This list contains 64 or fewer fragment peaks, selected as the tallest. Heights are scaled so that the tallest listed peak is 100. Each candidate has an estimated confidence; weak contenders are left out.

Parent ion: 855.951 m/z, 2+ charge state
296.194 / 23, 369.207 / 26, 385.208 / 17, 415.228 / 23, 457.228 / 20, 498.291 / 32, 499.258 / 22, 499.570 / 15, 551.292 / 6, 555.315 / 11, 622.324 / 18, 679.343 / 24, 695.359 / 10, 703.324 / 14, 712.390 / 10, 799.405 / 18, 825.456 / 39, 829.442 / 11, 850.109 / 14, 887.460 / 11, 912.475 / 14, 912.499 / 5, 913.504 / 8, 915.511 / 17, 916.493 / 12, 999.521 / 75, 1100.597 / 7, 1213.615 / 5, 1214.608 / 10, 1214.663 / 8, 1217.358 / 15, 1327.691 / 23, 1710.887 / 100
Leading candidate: GVDLIDVSSGGLVSHQK (good, 90%)
Calculated monoisotopic mass: 1709.8948 Da | Backbone bonds with an ion: 5 of 16 | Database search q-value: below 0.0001 | Residues the ladder does not order: G1-L4, D6-V7, G10-V13, S14-K17
Fragment assignments:
  385.208 b4
  457.228 internal-DLID
  498.291 b5
  499.258 y4
  712.390 b7
  825.456 y8
  999.521 y10
  1213.615 y12

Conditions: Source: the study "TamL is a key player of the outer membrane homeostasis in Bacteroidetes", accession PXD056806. Taxonomy: Flavobacterium johnsoniae. Experimental condition: medium: CYE medium. The digesting enzyme was trypsin. MS used: timsTOF Pro.